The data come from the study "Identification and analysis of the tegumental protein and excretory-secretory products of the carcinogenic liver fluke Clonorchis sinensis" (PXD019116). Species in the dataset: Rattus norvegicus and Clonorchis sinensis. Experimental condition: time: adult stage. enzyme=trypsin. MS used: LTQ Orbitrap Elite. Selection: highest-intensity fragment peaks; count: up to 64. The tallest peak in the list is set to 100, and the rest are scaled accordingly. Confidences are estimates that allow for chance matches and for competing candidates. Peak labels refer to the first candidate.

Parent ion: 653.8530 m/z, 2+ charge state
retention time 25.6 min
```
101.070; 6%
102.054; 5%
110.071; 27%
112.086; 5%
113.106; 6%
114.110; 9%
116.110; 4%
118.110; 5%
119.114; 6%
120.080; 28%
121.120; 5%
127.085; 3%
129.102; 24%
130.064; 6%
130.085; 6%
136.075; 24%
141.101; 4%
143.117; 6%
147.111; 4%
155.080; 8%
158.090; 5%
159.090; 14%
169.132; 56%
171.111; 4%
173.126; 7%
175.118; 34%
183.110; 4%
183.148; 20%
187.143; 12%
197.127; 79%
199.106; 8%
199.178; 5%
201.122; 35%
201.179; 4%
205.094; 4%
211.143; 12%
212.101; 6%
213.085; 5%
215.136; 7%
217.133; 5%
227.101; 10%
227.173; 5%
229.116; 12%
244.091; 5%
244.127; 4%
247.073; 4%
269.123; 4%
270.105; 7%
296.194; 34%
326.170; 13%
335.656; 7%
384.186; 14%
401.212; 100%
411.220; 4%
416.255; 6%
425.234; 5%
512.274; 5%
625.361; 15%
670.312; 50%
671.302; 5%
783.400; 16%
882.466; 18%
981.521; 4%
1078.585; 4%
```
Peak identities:
175.118,y1 +R
401.212,y3 +PE
670.312,y6 +PGD
335.656,y6(2+)
783.400,y7 +I
882.466,y8 +V
981.521,y9 +V
1078.585,y10 +P
229.116,b2 +DL
326.170,b3 +P
425.234,b4 +V
158.090,y1-17
384.186,y3-17
201.122,a2
270.105,internal PGD
296.194,internal PVV
102.054,imm(E)
112.086,imm(R-17)
Candidate peptides:
1. DLPVVIPGDPER, probability 99%
Mods: none | Formula: C58H95N15O19 | Theoretical neutral mass: 1305.6929 Da | Mass error: -1.1 ppm | Matched intensity: 43% | Bonds covered: 7 of 11 | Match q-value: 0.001 | Order not fixed by the main ion series: D1-L2, P7-D9, P10-E11